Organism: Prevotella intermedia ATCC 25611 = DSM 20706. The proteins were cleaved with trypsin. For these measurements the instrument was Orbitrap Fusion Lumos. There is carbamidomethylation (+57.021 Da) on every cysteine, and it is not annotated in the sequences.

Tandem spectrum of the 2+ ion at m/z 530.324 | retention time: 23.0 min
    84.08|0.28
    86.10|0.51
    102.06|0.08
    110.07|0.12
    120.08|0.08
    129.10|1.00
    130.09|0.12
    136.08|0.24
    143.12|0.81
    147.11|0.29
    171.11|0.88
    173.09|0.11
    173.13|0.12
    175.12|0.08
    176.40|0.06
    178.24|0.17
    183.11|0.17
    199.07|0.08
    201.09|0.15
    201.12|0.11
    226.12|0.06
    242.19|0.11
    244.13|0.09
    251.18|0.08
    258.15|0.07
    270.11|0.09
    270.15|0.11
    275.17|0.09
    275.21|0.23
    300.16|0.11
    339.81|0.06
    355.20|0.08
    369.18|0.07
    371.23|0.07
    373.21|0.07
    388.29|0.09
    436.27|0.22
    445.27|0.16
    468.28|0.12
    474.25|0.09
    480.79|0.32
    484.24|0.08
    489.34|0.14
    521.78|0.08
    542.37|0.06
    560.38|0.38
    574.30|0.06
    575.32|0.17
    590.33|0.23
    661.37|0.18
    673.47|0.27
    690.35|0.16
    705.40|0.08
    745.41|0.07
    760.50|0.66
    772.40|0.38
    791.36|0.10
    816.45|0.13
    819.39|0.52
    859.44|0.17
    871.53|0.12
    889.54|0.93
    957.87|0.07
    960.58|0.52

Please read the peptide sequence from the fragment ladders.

In neutral form, the 2+ precursor at m/z 530.324 has a mass of 1058.633 Da.

y series, read from the C-terminus, starting from water plus a proton (19.018):
y1 147.11: +128.09 = K
y2 275.21: +128.10 = K
y3 388.29: +113.08 = L/I
y4 489.34: +101.05 = T
y5 560.38: +71.04 = A
y6 673.47: +113.09 = L/I
y7 760.50: +87.03 = S
y8 889.54: +129.04 = E
y9 960.58: +71.04 = A
Difference between MH+ and the last y ion: 99.06 = V

b series, reading in from the N-terminus, initial value a proton (1.007):
b2 171.11: +170.10 = a gap that could be A + V, or G + L/I
b3 300.16: +129.05 = E

The matched peptide reads VAESIATIKK and has a calculated mass of 1058.634 Da. The ladders do not distinguish L from I.

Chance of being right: 0.99
Interpreted peaks: 84.08 imm(K-NH3), 86.10 imm(L/I), 102.06 imm(E), 129.10 y1-H2O, 130.09 y1-NH3, 143.12 a2, 147.11 y1, 171.11 b2, 173.09 int(AT), 173.13 int(SI-CO), 183.11 int(SI-H2O), 201.09 int(AE), 201.12 int(SI), 242.19 int(IK), 275.21 y2, 300.16 b3, 369.18 b4-H2O, 373.21 int(SIAT), 388.29 y3, 436.27 y8-H2O^2, 445.27 y8^2, 480.79 y9^2, 489.34 y4, 542.37 y5-H2O, 560.38 y5, 673.47 y6, 760.50 y7, 871.53 y8-H2O, 889.54 y8, 960.58 y9